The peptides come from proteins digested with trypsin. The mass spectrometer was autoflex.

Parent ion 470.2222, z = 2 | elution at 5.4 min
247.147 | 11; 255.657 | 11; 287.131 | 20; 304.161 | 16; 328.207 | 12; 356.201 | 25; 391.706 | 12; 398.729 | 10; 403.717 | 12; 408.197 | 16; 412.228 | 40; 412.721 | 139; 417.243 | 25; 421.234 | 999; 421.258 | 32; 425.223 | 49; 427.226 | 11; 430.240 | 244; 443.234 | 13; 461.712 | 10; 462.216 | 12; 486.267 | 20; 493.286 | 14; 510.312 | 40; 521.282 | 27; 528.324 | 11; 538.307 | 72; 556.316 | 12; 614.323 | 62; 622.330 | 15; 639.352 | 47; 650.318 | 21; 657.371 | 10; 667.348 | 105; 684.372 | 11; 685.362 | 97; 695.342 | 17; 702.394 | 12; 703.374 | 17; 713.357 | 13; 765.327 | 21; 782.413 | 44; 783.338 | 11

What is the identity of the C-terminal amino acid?
R, that is, arginine.

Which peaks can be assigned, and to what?
287.131 y2-NH3+
304.161 y2+
328.207 a3+
356.201 b3+
417.243 y3+
421.234 parent-H3PO4++
425.223 b4-H3PO4+
461.712 parent-NH3++
462.216 parent-NH3++ isotope
486.267 y4-H3PO4+
538.307 b5-H3PO4+
614.323 y5-H3PO4+
667.348 b6-H3PO4+
685.362 y6-H3PO4+
765.327 b6+
783.338 y6+

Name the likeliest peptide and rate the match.
RAQS(+79.97)IER (prob. 99%)

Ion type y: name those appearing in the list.
y2, y3 and y6.